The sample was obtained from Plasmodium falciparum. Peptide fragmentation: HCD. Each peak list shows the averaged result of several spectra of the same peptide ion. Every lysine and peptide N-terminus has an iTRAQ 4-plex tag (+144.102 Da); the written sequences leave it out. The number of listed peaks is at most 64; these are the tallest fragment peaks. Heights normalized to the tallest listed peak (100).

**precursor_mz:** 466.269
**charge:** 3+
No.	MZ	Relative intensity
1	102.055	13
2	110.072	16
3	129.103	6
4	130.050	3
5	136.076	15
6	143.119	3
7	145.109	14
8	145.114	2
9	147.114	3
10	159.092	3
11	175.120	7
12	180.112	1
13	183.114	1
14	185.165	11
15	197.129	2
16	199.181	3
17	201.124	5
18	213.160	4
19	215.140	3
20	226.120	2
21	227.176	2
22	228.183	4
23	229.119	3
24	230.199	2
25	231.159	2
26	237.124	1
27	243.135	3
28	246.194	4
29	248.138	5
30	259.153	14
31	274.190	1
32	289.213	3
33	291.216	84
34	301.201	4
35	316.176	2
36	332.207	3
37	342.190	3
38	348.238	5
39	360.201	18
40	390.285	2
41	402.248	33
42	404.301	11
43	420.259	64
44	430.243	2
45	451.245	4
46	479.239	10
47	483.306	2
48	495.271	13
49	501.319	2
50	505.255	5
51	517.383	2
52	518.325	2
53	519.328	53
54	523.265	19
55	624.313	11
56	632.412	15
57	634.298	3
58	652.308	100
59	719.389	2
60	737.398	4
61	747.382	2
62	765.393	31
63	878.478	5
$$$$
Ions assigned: immonium E at 102.055, immonium Y at 136.076, tag ion at 145.109, internal LV-CO at 185.165, internal IL-CO at 199.181, internal VE-CO at 201.124, internal LV at 213.160, internal EI-CO at 215.140, internal IL at 227.176, internal VE at 229.119, a1 at 231.159, internal EI at 243.135, b1 at 259.153, y1-NH3 at 274.190, y1 at 291.216, a2 at 332.207, b2-H2O at 342.190, b2 at 360.201, y2-H2O at 402.248, y2 at 420.259, a3 at 495.271, y3-H2O at 501.319, b3-H2O at 505.255, y3 at 519.328, b3 at 523.265, a4 at 624.313, y4 at 632.412, b4-H2O at 634.298, b4 at 652.308, a5 at 737.398, b5-H2O at 747.382, b5 at 765.393, b6 at 878.478
Peptide candidates:
  NTYEILVEK, probability 0.99
Modified residues: only the fixed ones
Chemical formula: C58[13C]6H105N13[15N]2O19
Intensity explained: 83%
Bond coverage: 8 of 8
Order taken from the database: none